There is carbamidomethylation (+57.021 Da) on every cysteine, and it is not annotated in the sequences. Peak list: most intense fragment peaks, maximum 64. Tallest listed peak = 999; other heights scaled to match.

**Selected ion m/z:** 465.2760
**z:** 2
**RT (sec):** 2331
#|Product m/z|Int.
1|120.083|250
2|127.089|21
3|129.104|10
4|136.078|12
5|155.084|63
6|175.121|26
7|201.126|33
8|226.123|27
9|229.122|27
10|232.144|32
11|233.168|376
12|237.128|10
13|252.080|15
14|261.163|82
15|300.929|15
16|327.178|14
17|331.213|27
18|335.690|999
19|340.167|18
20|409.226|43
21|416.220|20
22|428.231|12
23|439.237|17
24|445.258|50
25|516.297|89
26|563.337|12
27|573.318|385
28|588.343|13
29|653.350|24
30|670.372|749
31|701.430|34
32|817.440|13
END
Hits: {"VELAEQLK": "90%"}
Error: +15.6 ppm; Organism: Brochothrix thermosphacta; Order not fixed by the main ion series: V1-E2, A4-K8
Annotated peaks: 588.343: y5+, 701.430: y6+, 229.122: b2+, 201.126: a2+

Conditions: The sample: material: bacterial cells; medium: meat simulation medium; time: exponential growth phase. The protease used was trypsin. The measurements used Q Exactive HF-X as the mass spectrometer and HCD for fragmentation.